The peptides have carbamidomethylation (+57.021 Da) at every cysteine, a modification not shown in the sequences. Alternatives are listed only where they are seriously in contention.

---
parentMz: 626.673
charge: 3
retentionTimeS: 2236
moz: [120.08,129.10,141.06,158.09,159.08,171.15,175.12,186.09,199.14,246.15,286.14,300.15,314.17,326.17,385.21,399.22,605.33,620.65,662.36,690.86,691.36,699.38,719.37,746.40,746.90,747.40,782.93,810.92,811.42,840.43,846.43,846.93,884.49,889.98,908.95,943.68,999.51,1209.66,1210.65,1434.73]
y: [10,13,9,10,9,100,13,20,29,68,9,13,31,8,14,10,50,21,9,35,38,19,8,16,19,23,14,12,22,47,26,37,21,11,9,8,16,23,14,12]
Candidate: VVDALGNPIDGKGPIAN[Deamidated]AR
Posterior probability: 98%
Mods: deamidation on N17
Intensity explained: 70%
Bond coverage: 12 of 18
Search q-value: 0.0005
Organism: Caenorhabditis elegans
Stretches of unproven order: P8-I9, G11-K12, G13-N17
Identified fragments:
175.12	y1 +R
246.15	y2 +A
699.38	y7
884.49	y9 +GK
999.51	y10 +D
1209.66	y12 +PI
605.33	y12²⁺
662.36	y13²⁺ +N
690.86	y14²⁺ +G
747.40	y15²⁺ +L
782.93	y16²⁺ +A
840.43	y17²⁺ +D
889.98	y18²⁺ +V
199.14	b2 +VV
314.17	b3 +D
385.21	b4 +A
158.09	y1-NH3
171.15	a2
286.14	int VDA
300.15	int DAL
326.17	int PID
399.22	int VDAL
691.36	y14²⁺ 13C

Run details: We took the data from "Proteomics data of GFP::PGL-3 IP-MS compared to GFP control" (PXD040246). The analysed material came from Caenorhabditis elegans. Sample conditions: material: embryos; treatment: heat stress (26 °C); extract: GFP-Trap immunoprecipitation. The proteins were cleaved with trypsin. Spectra were acquired by HCD fragmentation; the instrument was Orbitrap Exploris 480.